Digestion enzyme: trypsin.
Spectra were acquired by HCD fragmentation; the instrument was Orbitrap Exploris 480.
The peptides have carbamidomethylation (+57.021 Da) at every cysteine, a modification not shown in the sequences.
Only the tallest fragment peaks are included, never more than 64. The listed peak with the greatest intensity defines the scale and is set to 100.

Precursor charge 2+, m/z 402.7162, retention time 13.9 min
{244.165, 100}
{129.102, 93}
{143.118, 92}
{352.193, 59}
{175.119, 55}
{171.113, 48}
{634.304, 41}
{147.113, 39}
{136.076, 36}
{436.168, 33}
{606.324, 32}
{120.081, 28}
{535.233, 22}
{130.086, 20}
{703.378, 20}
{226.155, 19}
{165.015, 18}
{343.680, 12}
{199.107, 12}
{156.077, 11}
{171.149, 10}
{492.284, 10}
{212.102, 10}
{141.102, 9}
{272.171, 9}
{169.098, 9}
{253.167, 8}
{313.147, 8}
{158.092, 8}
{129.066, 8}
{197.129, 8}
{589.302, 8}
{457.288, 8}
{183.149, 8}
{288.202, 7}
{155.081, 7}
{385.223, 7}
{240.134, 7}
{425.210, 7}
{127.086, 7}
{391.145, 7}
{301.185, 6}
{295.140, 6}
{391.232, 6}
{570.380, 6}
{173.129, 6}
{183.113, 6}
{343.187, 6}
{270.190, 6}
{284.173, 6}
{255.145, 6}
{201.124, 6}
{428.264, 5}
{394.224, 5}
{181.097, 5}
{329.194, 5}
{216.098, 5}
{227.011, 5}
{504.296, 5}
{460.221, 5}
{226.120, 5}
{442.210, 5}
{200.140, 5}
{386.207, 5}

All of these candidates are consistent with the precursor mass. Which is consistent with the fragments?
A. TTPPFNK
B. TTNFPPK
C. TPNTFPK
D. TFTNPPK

Select C (TPNTFPK). b and y ions matched: 3 for A, 4 for B, 9 for C and 4 for D.

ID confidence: confident
Assignments:
120.08	F immonium
129.10	y1-H2O+
130.09	y1-NH3+
147.11	y1+
171.11	a2+
181.10	b2-H2O+
199.11	b2+
226.16	y2-H2O+
244.17	y2+
295.14	b3-H2O+
313.15	b3+
343.19	y6-H2O++
343.68	y6-NH3++
352.19	y6++
391.23	y3+
460.22	internal-PNTF
492.28	y4+
589.30	y5-NH3+
606.32	y5+
703.38	y6+